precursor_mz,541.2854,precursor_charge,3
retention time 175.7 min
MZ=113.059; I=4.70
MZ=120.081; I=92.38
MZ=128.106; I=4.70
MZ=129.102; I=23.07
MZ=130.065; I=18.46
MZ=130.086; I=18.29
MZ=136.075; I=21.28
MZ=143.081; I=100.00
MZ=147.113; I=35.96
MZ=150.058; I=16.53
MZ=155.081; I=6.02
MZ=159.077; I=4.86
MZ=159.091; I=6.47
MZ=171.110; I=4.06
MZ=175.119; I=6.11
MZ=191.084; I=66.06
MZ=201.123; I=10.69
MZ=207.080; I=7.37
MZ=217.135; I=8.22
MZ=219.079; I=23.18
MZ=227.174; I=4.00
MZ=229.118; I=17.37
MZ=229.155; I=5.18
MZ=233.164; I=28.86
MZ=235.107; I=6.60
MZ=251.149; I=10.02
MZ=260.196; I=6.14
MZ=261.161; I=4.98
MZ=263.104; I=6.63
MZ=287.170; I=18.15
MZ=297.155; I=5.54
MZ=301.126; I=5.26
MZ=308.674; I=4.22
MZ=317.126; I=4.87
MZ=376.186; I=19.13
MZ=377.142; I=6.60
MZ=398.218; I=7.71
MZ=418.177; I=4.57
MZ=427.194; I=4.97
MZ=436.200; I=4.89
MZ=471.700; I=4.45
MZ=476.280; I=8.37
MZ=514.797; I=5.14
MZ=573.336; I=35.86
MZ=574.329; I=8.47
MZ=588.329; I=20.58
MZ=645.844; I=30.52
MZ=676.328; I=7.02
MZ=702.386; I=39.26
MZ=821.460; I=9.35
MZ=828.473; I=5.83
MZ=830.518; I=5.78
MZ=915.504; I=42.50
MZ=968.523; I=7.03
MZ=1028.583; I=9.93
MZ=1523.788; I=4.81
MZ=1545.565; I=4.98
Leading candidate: SMLDFLSERPWIK
How sure: 99%
Modifications: none
Calculated monoisotopic mass: 1620.8334 Da
Cleavages seen: 8 of 12
Organism: Homo sapiens
Neutral mass: 1620.834 Da
Fragment matches:
120.081	imm. F
129.102	y1-H2O
130.086	y1-NH3
147.113	y1
159.091	imm. W
191.084	a2
201.123	internal LS
219.079	b2
229.118	internal LD
233.164	internal FL-CO
235.107	internal DF-CO
260.196	y2
261.161	internal FL
263.104	internal DF
376.186	internal LDF
514.797	y8 2+
588.329	y9 2+
645.844	y10 2+
702.386	y11 2+
828.473	y6
915.504	y7
1028.583	y8

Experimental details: Species: Homo sapiens. The sample: material: cultured cells; medium: RPMI 1640 with 10% fetal calf serum. Note that fragmentation was by HCD.